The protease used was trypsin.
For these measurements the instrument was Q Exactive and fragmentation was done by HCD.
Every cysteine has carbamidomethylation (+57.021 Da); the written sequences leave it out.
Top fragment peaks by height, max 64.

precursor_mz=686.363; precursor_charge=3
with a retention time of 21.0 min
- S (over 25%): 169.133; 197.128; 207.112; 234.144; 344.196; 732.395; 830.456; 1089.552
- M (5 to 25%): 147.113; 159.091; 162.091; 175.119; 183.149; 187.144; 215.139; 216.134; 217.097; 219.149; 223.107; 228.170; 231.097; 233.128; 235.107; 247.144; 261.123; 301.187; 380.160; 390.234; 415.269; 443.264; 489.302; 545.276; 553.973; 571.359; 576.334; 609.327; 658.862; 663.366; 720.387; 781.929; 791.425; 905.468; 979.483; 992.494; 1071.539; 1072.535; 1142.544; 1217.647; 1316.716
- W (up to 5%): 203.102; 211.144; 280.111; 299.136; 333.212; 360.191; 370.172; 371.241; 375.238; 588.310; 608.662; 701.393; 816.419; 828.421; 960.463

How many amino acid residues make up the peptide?
Residue count: 20.

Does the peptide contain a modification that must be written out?
None.

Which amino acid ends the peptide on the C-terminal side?
Lysine, symbol K.

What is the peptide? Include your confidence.
FSYPVFVKPSNAGSSVGVSK
Conf.: confident
Could also be: -

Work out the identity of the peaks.
y1 at 147.113, internal-PV-CO at 169.133, internal-PV at 197.128, a2 at 207.112, y2-H2O at 216.134, b2-H2O at 217.097, internal-VF-CO at 219.149, internal-VK at 228.170, internal-YP-CO at 233.128, y2 at 234.144, b2 at 235.107, internal-VF at 247.144, internal-YP at 261.123, internal-PSN at 299.136, y3 at 333.212, internal-PVF at 344.196, internal-YPV at 360.191, a3 at 370.172, internal-FVK at 375.238, b3-H2O at 380.160, y4 at 390.234, internal-PVFV at 443.264, y5 at 489.302, y12++ at 545.276, y17+++ at 553.973, internal-PVFVK at 571.359, y6 at 576.334, y13++ at 609.327, y14++ at 658.862, y7 at 663.366, y8 at 720.387, y15++ at 732.395, y16++ at 781.929, y9 at 791.425, y17++ at 830.456, y10 at 905.468, y11 at 992.494, y12-H2O at 1071.539, y12-H2O isotope at 1072.535, y12 at 1089.552, y13 at 1217.647, y14 at 1316.716